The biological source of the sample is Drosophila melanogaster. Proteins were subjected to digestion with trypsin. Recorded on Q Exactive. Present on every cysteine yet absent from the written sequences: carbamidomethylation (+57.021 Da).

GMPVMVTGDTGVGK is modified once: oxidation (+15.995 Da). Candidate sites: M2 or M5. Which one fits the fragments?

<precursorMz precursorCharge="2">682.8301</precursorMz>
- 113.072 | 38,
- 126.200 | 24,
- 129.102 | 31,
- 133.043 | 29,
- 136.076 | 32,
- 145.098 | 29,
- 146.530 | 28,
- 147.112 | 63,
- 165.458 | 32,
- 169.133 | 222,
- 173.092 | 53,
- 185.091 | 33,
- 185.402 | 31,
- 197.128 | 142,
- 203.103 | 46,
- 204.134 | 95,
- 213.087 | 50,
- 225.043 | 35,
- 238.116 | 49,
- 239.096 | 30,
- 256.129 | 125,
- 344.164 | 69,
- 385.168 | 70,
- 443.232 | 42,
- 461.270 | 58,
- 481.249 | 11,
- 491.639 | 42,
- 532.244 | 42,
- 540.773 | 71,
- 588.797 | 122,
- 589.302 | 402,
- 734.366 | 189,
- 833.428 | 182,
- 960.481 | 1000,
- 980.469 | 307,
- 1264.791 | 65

So it is M5: GMPVM(+15.99)VTGDTGVGK. The assignment to M5 agrees with y12++ at 588.797 and y10+ at 980.469, while the assignment to M2 does not.

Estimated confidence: 0.99
Interpreted peaks:
  129.102 y1-H2O+
  147.112 y1+
  204.134 y2+
  344.164 int(PVM(+15.99))
  443.232 int(PVM(+15.99)V)
  461.270 y5+
  588.797 y12++
  734.366 y8+
  833.428 y9+
  980.469 y10+